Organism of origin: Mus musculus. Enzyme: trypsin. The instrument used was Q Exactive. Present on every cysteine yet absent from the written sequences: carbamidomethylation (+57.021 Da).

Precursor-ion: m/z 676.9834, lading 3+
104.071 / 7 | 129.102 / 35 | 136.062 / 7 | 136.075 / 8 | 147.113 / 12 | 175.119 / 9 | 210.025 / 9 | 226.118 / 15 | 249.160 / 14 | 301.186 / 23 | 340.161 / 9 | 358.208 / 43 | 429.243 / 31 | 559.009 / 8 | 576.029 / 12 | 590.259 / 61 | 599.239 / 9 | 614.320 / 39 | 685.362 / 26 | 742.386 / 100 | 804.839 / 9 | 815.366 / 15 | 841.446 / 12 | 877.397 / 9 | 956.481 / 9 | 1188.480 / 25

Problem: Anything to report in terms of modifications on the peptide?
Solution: No reportable modification.

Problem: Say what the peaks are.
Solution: 147.113: y1 +K, 301.186: y3 +PG, 358.208: y4 +G, 429.243: y5 +A, 614.320: y7 +GQ, 685.362: y8 +A, 742.386: y9 +G, 841.446: y10 +V, 956.481: y11 +D, 590.259: b6, 815.366: b8 +PQ, 1188.480: b12, 129.102: y1-H2O, 226.118: PQ internal, 340.161: PQN internal, 599.239: PQNSGD internal

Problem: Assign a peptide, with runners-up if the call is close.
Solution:
- KTMGGDPQNSGDVGAGQAGPGK | 0.99

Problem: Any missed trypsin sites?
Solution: The enzyme failed to cut after K1, giving a count of 1.

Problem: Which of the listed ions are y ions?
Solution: y1, y3, y4, y5, y7, y8, y9, y10 and y11.